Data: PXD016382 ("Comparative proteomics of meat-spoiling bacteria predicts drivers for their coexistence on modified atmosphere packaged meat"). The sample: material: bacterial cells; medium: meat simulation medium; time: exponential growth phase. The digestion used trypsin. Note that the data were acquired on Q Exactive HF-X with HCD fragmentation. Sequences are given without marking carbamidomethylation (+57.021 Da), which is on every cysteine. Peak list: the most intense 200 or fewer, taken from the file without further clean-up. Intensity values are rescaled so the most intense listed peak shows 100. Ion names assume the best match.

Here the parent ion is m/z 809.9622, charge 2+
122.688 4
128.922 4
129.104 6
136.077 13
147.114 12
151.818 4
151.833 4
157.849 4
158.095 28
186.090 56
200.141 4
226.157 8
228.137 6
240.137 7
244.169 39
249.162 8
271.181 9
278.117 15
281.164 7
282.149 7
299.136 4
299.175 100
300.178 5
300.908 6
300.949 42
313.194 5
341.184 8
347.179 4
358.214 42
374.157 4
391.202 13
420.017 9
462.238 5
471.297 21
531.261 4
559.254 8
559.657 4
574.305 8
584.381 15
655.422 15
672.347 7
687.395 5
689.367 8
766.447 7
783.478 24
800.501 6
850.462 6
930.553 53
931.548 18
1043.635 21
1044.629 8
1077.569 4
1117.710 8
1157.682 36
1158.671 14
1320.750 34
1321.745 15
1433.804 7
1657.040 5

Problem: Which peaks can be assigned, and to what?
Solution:
y1-H2O 129.10
imm. Y 136.08
y1 147.11
a2 158.10
b2 186.09
int(NL-CO) 200.14
y2-H2O 226.16
int(NL) 228.14
y2 244.17
a3 271.18
int(YN) 278.12
b3-H2O 281.16
b3-NH3 282.15
b3 299.18
b3+i 300.18
y3-NH3 341.18
y3 358.21
int(LYN) 391.20
b4 462.24
y4 471.30
b5-NH3 559.25
y5 584.38
y6 655.42
b6-NH3 672.35
b6 689.37
y7-NH3 766.45
y7 783.48
y8 930.55
y9 1043.64
y10 1157.68
y11 1320.75
y11+i 1321.75

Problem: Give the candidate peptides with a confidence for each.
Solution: NALYNLFQAILNPK
P(correct): 99%
Lower-ranked matches: none in contention

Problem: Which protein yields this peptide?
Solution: Aminotransferase (CKN69_10395, A0A7Z8CXB5, Carnobacterium divergens), residues 103 to 116.

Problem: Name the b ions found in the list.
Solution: b2, b3, b4 and b6.

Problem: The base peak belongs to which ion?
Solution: The ion at m/z 299.175 is b3, corresponding to the first 3 residues (NAL), charge 1+.

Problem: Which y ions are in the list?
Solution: y1, y2, y3, y4, y5, y6, y7, y8, y9, y10 and y11.